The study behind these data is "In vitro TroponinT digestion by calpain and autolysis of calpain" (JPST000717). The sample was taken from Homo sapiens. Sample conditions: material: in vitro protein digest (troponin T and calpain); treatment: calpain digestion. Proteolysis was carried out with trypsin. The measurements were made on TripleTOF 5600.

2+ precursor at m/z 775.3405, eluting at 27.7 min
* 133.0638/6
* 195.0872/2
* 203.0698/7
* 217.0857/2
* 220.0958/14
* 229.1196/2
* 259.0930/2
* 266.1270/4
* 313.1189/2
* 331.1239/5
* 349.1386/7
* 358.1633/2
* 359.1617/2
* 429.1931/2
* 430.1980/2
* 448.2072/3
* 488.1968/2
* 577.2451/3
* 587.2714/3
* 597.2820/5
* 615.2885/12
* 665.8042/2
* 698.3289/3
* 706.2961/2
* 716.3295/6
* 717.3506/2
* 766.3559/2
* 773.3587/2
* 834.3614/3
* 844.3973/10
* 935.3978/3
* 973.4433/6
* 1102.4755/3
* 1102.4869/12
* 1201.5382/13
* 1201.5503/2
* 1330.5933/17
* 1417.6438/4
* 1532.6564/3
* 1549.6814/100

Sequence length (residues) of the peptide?
Length: 15 residues.

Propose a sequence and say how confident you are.
GHAYSVTGAEEVESN
Match confidence: 99%
Not ruled out: n/a

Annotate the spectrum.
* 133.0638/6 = ?
* 195.0872/2 = b2
* 203.0698/7 = y2-NH3
* 217.0857/2 = ?
* 220.0958/14 = y2
* 229.1196/2 = internal-EV
* 259.0930/2 = internal-EE
* 266.1270/4 = b3
* 313.1189/2 = ?
* 331.1239/5 = y3-H2O
* 349.1386/7 = y3
* 358.1633/2 = internal-EEV
* 359.1617/2 = ?
* 429.1931/2 = b4
* 430.1980/2 = y4-H2O
* 448.2072/3 = y4
* 488.1968/2 = ?
* 577.2451/3 = y5
* 587.2714/3 = ?
* 597.2820/5 = b6-H2O
* 615.2885/12 = b6
* 665.8042/2 = b13^2
* 698.3289/3 = b7-H2O
* 706.2961/2 = y6
* 716.3295/6 = b7
* 717.3506/2 = ?
* 766.3559/2 = ?
* 773.3587/2 = b8
* 834.3614/3 = y8
* 844.3973/10 = b9
* 935.3978/3 = y9
* 973.4433/6 = b10
* 1102.4755/3 = b11
* 1102.4869/12 = ?
* 1201.5382/13 = ?
* 1201.5503/2 = b12
* 1330.5933/17 = b13
* 1417.6438/4 = b14
* 1532.6564/3 = ?
* 1549.6814/100 = p

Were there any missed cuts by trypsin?
No, none.

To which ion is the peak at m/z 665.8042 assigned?
m/z 665.8042 = b13^2; the first 13 residues (GHAYSVTGAEEVE), charge 2+.